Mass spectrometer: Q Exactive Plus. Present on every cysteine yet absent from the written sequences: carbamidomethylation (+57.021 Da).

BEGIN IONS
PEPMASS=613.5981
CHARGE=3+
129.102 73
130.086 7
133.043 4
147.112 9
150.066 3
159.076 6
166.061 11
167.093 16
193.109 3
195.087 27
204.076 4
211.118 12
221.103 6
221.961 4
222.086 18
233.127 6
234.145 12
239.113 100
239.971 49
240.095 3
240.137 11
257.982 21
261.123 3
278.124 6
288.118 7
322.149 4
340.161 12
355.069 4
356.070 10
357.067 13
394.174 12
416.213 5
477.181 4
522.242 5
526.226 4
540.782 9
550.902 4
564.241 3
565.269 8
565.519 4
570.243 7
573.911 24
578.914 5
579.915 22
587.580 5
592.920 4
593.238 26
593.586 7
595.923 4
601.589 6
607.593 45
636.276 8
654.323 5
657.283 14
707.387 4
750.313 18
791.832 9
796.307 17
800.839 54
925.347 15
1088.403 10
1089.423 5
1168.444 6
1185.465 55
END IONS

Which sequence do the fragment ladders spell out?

From precursor m/z 613.5981 and charge 3+, the neutral mass comes to 1837.772 Da.

From a start of water plus a proton (19.018), the y ions read from the C-terminal end:
y1 147.112: +128.094 = K
y2 234.145: +87.033 = S
y3 394.174: +160.029 = C(+57.02)
y5 636.276: +242.102 = possibly N + Q
y6 796.307: +160.031 = C(+57.02)
y7 925.347: +129.040 = E
y8 1088.403: +163.056 = Y
y9 1185.465: +97.062 = P
The last y ion falls 653.31 short of MH+, which corresponds to an unread stretch

We read the b series from the N-terminus, starting from a proton (1.007):
b2 239.113: +238.106 = possibly H + T
b3 340.161: +101.048 = T
b(n) 526.226: +186.065 = possibly W, or A + D, or E + G
b(n) 654.323: +128.097 = K

These steps get as far as [238.106 Da]T[186.065 Da]KPYEC[242.102 Da]CSK, leaving the gaps open.

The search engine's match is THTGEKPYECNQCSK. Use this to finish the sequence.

- TH: calculated 238.107, observed 238.106
- GE: calculated 186.064, observed 186.065
- NQ: calculated 242.102, observed 242.102
Whole peptide: calculated 1837.772 Da, measured 1837.772.

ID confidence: high, 99%
Labelled peaks: 239.11: b2, 129.10: y1-H2O, 1185.47: y9, 800.84: y13++, 607.59: p-H2O+++, 593.24: y9++, 579.92: y14+++, 750.31: y12++, 796.31: y6, 925.35: y7, 657.28: y10++, 211.12: a2, 234.15: y2, 340.16: b3, 394.17: y3, 1088.40: y8, 791.83: y13-H2O++, 147.11: y1, 636.28: y5, 288.12: int. TGE, 130.09: y1-NH3, 221.10: b2-H2O, 1168.44: y9-NH3, 233.13: int. PY-CO, 159.08: int. TG, 416.21: int. TGEK, 654.32: b6, 1089.42: y8 13C, 133.04: imm(C(cam)), 526.23: b5, 322.15: b3-H2O, 261.12: int. PY